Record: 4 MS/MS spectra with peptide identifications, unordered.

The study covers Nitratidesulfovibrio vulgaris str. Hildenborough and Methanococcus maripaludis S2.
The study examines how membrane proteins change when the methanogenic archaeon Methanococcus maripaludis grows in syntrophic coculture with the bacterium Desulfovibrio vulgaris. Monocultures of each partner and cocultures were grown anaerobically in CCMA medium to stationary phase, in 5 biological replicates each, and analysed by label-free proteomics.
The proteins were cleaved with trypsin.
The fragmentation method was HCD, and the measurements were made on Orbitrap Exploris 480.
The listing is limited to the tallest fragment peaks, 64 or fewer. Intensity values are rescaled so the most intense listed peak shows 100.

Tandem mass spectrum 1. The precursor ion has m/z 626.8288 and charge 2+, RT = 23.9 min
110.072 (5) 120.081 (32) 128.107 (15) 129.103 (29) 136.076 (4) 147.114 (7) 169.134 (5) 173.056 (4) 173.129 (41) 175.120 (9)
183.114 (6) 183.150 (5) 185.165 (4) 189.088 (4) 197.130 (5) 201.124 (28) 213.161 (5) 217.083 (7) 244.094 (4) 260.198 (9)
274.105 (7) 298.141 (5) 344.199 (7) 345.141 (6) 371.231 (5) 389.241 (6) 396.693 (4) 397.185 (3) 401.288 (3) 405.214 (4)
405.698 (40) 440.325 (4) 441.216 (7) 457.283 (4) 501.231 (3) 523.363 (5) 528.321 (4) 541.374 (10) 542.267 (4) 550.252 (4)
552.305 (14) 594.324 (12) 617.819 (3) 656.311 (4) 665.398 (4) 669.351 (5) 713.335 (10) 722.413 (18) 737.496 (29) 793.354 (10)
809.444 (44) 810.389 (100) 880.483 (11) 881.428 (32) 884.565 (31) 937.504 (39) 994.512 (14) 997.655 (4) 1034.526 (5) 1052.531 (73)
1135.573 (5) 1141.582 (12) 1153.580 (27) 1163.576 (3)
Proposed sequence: VTDGASGLYELK - 99%
Calculated monoisotopic mass: 1251.6347 Da; Precursor mass error: +6.7 ppm; Bonds covered: 10 of 11
Peak labels:
- 129.10: y1-H2O
- 136.08: imm Y
- 147.11: y1
- 173.06: int. DG
- 173.13: a2
- 183.11: b2-H2O
- 189.09: int. TD-CO
- 201.12: b2
- 217.08: int. TD
- 244.09: int. DGA
- 260.20: y2
- 274.11: int. TDG
- 298.14: b3-H2O
- 345.14: int. TDGA
- 371.23: y3-H2O
- 389.24: y3
- 552.31: y4
- 617.82: p-H2O++
- 722.41: y6
- 809.44: y7
- 880.48: y8
- 937.50: y9
- 1034.53: y10-H2O
- 1052.53: y10
- 1135.57: y11-H2O
- 1153.58: y11
Likely co-fragmented peptide: KVIVTPVFLAPGNHTER, 3+, precursor 626.70. Ions: y1 175.12, y3 405.21, b4 440.33, b5 541.37, y4 542.27, y5 656.31, y6 713.34, b7 737.50, y7 810.39, y8 881.43, b8 884.57, y9 994.51, b9 997.66, y10 1141.58

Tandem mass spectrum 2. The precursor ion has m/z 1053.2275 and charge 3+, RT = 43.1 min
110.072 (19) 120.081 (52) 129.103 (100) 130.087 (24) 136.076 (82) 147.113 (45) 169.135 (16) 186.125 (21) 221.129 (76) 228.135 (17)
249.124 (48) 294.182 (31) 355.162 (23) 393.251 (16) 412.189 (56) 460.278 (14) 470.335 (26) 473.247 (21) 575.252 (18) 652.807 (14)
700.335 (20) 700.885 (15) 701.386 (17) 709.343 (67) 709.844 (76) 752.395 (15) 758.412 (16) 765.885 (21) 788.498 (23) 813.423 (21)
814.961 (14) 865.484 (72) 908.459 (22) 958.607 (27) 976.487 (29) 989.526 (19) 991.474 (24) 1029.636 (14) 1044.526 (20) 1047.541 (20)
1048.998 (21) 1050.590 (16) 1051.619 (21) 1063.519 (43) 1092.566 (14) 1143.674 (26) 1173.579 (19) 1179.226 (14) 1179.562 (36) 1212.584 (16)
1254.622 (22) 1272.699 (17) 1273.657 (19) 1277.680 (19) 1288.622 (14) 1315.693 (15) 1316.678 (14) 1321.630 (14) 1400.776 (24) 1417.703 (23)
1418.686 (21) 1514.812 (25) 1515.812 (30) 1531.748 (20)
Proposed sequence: LGGIYTHAYSPQEILNGAENAGLSIKEALK - 99%
Calculated monoisotopic mass: 3156.6455 Da; Precursor mass error: +4.8 ppm; Bonds covered: 16 of 29
Peak labels:
- 110.07: imm H
- 129.10: y1-H2O
- 130.09: y1-NH3
- 136.08: imm Y
- 147.11: y1
- 228.14: b3
- 355.16: int. PQE
- 460.28: y4
- 700.34: b13-H2O++
- 700.89: y14++
- 701.39: y14++ M+1
- 709.34: b13++
- 709.84: b13++ M+1
- 765.89: b14++
- 788.50: y7
- 813.42: b8
- 958.61: y9
- 976.49: b9
- 1029.64: y10
- 1047.54: p-NH3+++
- 1063.52: b10
- 1143.67: y11
- 1272.70: y12
- 1288.62: b12
- 1400.78: y14
- 1417.70: b13
- 1514.81: y15
- 1515.81: y15 M+1

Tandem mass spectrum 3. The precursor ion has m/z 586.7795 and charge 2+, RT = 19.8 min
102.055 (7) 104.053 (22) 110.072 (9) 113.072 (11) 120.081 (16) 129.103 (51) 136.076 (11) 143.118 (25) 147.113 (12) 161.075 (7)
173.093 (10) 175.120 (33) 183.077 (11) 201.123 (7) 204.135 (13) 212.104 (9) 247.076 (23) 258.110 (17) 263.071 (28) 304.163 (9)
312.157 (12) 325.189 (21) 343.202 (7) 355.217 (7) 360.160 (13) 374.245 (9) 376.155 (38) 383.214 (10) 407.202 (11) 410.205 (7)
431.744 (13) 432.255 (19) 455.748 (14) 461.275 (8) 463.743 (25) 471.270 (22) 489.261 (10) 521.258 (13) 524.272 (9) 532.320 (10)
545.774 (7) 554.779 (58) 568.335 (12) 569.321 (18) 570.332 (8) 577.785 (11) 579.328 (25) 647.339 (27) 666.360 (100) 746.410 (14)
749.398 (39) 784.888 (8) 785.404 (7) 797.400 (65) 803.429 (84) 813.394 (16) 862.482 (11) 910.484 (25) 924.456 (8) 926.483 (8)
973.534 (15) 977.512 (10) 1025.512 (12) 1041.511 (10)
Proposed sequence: MDLM[Oxidation]SFKER - 90%; else M[Oxidation]DLMSFKER - 5%
Same sequence; the site is what is uncertain.
Calculated monoisotopic mass: 1171.5366 Da; Precursor mass error: +6.7 ppm; Bonds covered: 8 of 8
Peak labels under the best match:
- 102.06: imm E
- 104.05: imm M
- 120.08: imm F
- 175.12: y1
- 247.08: b2
- 304.16: y2
- 360.16: b3
- 376.16: int. DLM[Oxidation]
- 407.20: y6++
- 431.74: y7-CH4SO++
- 432.26: y3
- 463.74: y7++
- 489.26: y8-CH4SO++
- 521.26: y8++
- 554.78: p-CH4SO++
- 579.33: y4
- 666.36: y5
- 749.40: y6-CH4SO
- 813.39: y6
- 862.48: y7-CH4SO
- 926.48: y7
- 977.51: y8-CH4SO
- 1041.51: y8

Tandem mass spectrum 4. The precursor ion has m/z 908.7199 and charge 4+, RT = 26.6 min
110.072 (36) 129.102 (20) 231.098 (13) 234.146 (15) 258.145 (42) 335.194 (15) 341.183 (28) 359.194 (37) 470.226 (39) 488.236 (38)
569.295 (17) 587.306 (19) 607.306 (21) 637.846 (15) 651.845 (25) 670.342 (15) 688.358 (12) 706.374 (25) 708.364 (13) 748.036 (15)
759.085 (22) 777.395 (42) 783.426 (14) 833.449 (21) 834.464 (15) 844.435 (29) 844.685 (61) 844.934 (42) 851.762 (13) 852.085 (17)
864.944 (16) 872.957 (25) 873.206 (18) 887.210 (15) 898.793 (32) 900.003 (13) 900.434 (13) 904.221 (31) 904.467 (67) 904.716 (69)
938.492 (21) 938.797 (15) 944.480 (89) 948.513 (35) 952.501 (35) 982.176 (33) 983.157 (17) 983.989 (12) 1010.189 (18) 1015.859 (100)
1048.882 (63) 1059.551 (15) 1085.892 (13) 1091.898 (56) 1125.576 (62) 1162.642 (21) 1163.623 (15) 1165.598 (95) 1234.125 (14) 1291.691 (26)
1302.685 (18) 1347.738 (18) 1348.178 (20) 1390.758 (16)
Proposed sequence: SGLTEVTIHGGIHPDVDTHFQVETINKVNSATSK - 99%
Calculated monoisotopic mass: 3630.8278 Da; Precursor mass error: +6.2 ppm; Bonds covered: 21 of 33
Peak labels:
- 110.07: imm H
- 129.10: y1-H2O
- 231.10: int. TE
- 234.15: y2
- 258.15: b3
- 335.19: y3
- 341.18: b4-H2O
- 359.19: b4
- 470.23: b5-H2O
- 488.24: b5
- 569.30: b6-H2O
- 587.31: b6
- 607.31: y6
- 651.85: b13++
- 670.34: b7-H2O
- 688.36: b7
- 706.37: y7
- 748.04: b21+++
- 777.40: y21+++
- 783.43: b8-H2O
- 833.45: y15++
- 834.46: y8
- 844.44: y31++++
- 844.69: y31++++ M+1
- 844.93: y31++++ M+2
- 864.94: b17++
- 898.79: y25+++
- 904.22: p-H2O++++
- 904.47: p-NH3++++
- 904.72: p-NH3++++ M+1
- 938.49: b9
- 944.48: y26+++
- 948.51: y9
- 952.50: y17++
- 982.18: y27+++
- 983.99: b19++
- 1015.86: y28+++
- 1048.88: y29+++
- 1059.55: y19++
- 1091.90: y30+++
- 1125.58: y31+++
- 1162.64: y11
- 1165.60: y21++
- 1234.13: y22++
- 1291.69: y12
- 1302.69: b13
- 1390.76: y13